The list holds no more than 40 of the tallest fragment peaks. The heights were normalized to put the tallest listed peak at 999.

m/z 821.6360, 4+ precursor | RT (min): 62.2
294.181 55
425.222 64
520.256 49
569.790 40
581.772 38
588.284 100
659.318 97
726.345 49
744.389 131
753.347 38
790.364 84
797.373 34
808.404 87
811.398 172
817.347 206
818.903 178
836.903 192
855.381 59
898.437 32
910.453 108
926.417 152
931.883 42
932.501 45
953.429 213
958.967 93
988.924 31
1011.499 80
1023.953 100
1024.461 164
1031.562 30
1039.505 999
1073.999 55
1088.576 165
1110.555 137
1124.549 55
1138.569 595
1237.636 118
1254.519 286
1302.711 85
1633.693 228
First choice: IAEERPDVEVVAINDPFIDGEYMAYMFK with a sodium ion in place of a proton (+21.982 Da); the site is not settled
ID confidence: 0.90
Neutral mass: 3282.515 Da
Labelled peaks:
294.181 55 y2
425.222 64 y3
520.256 49 b9^2
569.790 40 b10^2
581.772 38 none
588.284 100 y4
659.318 97 y5
726.345 49 none
744.389 131 none
753.347 38 none
790.364 84 y6
797.373 34 y13-18^2
808.404 87 none
811.398 172 b7
817.347 206 none
818.903 178 none
836.903 192 b15^2
855.381 59 none
898.437 32 none
910.453 108 b8
926.417 152 none
931.883 42 y15^2
932.501 45 none
953.429 213 y7
958.967 93 b17^2
988.924 31 none
1011.499 80 none
1023.953 100 y17^2
1024.461 164 y17^2+i
1031.562 30 none
1039.505 999 b9
1073.999 55 none
1088.576 165 none
1110.555 137 none
1124.549 55 none
1138.569 595 b10
1237.636 118 b11
1254.519 286 y10
1302.711 85 none
1633.693 228 none

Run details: The sample was obtained from Polytomella sp. SAG 198.80. Sample conditions: strain: SAG 198.80; material: cells; medium: HBP medium with butyrate (1 gC/L); time: exponential growth phase. Enzyme used for proteolysis: trypsin. The mass spectrometer used for acquisition was Q Exactive HF.